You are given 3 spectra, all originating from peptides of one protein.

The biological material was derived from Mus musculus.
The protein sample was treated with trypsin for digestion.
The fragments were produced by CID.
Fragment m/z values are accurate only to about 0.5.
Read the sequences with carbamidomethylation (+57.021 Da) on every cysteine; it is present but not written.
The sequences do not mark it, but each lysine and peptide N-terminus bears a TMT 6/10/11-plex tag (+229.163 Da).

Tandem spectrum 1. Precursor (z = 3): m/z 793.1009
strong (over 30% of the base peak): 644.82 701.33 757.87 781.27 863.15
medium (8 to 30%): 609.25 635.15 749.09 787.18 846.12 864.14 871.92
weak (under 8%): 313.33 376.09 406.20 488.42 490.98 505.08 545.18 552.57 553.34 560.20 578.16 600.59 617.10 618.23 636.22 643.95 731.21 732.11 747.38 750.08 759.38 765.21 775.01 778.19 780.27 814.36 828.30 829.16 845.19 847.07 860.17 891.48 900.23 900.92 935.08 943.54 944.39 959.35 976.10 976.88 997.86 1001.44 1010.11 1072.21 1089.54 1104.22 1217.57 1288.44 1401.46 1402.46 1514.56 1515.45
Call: ESTSLLDELALINNGSDK (very high, 99%)
Marked peaks:
mz,ion
757.87,b12^2+
701.33,b11^2+
644.82,b10^2+
863.15,y6
871.92,b14^2+
635.15,y4
609.25,b9^2+
787.18,p-H2O^3+
749.09,y5
846.12,y6-NH3
864.14,y6 13C
578.16,y3
900.23,b15^2+
490.98,y2
1514.56,b12
731.21,y5-H2O
545.18,y8^2+
376.09,y1
845.19,y6-H2O
1288.44,b10
1401.46,b11
1515.45,b12 13C
750.08,y5 13C
636.22,y4 13C
1089.54,y8
847.07,y6-NH3 13C
1010.11,y17^2+
860.17,b6
1217.57,b9
1104.22,b8
732.11,y5-H2O 13C

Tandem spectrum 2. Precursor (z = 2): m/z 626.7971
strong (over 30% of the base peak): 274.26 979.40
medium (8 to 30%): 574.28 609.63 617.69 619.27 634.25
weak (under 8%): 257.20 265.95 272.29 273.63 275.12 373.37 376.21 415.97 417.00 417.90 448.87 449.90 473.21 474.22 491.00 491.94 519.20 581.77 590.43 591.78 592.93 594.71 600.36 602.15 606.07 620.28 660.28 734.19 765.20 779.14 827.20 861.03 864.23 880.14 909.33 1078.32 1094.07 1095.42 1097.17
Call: CEDMVDVR (very high, 99%)
Marked peaks:
mz,ion
979.40,b6
274.26,y2
634.25,b3
617.69,p-H2O^2+
619.27,y5
602.15,y5-NH3
257.20,y2-NH3
620.28,y5 13C

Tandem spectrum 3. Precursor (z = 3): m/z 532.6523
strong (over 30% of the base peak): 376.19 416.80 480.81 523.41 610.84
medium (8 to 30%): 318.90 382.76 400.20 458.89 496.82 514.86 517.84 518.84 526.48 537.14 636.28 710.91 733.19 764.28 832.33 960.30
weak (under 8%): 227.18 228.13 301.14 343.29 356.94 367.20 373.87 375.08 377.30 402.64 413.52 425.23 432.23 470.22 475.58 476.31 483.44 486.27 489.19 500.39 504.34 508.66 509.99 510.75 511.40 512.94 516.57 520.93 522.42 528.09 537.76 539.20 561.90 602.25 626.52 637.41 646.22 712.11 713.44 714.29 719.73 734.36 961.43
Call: MLQMVQLFK (very high, 99%)
Marked peaks:
mz,ion
523.41,y2
416.80,b5^2+
610.84,b8^2+
376.19,y1
480.81,b6^2+
526.48,p-H2O^3+
382.76,y4^2+
636.28,y3
537.14,b7^2+
960.30,b6
733.19,b4
832.33,b5
764.28,y4
318.90,y3^2+
561.90,y7^2+
734.36,b4 13C
602.25,b3
377.30,y1 13C
637.41,y3 13C
961.43,b6 13C
432.23,y5^2+

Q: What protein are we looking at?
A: SEC14 domain and spectrin repeat-containing protein 1 (Sestd1, Q80UK0).

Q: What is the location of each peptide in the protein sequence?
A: ESTSLLDELALINNGSDK (169-186), CEDMVDVR (482-489), MLQMVQLFK (493-501).

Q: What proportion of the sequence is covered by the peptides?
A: The peptides cover 35 of the 696 residues, i.e. 5%.